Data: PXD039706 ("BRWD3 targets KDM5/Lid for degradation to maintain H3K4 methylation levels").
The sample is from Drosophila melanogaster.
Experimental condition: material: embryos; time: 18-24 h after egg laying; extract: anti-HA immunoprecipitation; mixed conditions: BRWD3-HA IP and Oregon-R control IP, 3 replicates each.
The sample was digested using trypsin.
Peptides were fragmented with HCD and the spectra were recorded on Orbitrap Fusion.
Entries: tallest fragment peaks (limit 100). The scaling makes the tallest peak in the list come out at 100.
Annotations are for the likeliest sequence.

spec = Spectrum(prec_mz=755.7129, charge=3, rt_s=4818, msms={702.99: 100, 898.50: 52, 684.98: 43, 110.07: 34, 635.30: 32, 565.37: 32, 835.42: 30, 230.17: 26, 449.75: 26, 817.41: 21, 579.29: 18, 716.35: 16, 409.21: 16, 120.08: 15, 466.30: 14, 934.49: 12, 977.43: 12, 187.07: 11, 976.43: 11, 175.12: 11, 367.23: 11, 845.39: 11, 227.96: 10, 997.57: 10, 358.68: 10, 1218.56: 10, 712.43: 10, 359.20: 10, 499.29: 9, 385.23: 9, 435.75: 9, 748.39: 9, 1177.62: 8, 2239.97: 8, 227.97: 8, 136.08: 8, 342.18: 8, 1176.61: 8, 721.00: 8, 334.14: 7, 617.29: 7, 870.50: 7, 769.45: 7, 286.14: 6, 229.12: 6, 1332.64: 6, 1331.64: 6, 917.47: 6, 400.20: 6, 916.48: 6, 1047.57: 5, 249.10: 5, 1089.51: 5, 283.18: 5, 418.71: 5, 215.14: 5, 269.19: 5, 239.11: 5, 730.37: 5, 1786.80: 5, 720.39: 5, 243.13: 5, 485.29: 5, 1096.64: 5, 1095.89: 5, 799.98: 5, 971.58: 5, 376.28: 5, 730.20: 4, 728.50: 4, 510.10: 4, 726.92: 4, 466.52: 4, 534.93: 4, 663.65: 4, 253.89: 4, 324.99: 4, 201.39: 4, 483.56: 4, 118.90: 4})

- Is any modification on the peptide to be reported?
  Yes; a TMT 6/10/11-plex tag on the N-terminus and carbamidomethylation on C1.

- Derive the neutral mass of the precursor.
  2264.117 Da. Working: subtract the proton mass 1.00728 from the m/z, then multiply by 3.

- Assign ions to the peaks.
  [(110.07, "imm. H"), (136.08, "imm. Y"), (175.12, "y1"), (230.17, "tag ion"), (342.18, "y3-NH3"), (358.68, "y6^2"), (359.20, "y3"), (579.29, "y5"), (617.29, "b4-H2O"), (635.30, "b4"), (716.35, "y6"), (720.39, "a5"), (730.37, "b5-H2O"), (748.39, "b5"), (817.41, "b6-H2O"), (835.42, "b6"), (845.39, "y7"), (916.48, "b7-H2O"), (917.47, "b7-H2O isotope"), (934.49, "b7"), (976.43, "y8"), (977.43, "y8 isotope"), (1047.57, "b8"), (1089.51, "y9"), (1176.61, "b9"), (1177.62, "b9 isotope"), (1218.56, "y10"), (1331.64, "y11"), (1332.64, "y11 isotope")]

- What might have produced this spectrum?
  1. (tmt)-C(cam)SGTISVLELMEHGYPSR 99%

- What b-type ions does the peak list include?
  b4, b5, b6, b7, b8 and b9.

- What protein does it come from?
  Myosin heavy chain 95F (jar, Q01989), residues 686 to 703.

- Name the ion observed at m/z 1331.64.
  m/z: 1331.64 | Ion: y11 | Description: the last 11 residues (LELMEHGYPSR), charge 1+

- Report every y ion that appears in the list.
  y1, y3, y5, y6, y7, y8, y9, y10 and y11.